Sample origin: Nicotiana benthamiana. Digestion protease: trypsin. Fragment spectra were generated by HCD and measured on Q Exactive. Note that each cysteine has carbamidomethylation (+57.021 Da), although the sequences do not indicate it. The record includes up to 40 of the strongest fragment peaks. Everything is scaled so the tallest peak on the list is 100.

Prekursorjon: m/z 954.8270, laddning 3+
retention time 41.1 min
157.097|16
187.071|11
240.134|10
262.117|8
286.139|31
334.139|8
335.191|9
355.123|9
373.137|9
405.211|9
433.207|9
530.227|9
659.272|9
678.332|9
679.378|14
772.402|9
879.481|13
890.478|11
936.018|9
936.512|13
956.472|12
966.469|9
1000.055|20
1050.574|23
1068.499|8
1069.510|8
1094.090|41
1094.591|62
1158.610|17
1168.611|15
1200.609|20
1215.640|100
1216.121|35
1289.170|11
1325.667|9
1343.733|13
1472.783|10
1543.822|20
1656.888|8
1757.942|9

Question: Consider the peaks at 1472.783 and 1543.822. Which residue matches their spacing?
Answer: Taking the difference yields 71.039, in agreement with alanine (A), residue mass 71.037.

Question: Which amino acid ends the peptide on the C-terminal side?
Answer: That is lysine (K).

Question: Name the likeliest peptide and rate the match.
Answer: VGEFNESTGAITIAEKPLDLVEVDSTK (confident, 99%)

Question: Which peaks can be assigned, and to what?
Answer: {"1215.640": "y11", "1094.591": "y21++ isotope", "1094.090": "y21++", "286.139": "b3", "1050.574": "y20++", "1543.822": "y14", "1000.055": "y19++", "1158.610": "y22++", "157.097": "b2", "1343.733": "y12", "879.481": "y16++", "936.512": "y17++ isotope", "1289.170": "y24++", "187.071": "internal-GE", "890.478": "y8", "1472.783": "y13", "405.211": "a4", "678.332": "y6", "433.207": "b4", "659.272": "b6-NH3", "1757.942": "y16", "772.402": "y14++", "335.191": "y3", "936.018": "y17++", "530.227": "b5-NH3", "334.139": "internal-GEF", "1656.888": "y15", "262.117": "internal-FN"}

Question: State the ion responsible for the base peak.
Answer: m/z 1215.640 corresponds to y11, i.e. the last 11 residues (PLDLVEVDSTK), charge 1+.

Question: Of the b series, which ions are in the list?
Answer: b2, b3 and b4.

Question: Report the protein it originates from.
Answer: Plant UBX domain-containing protein 11-like isoform X1 (LOC107829692, A0AC58SJS2, Nicotiana tabacum), residues 214 to 240.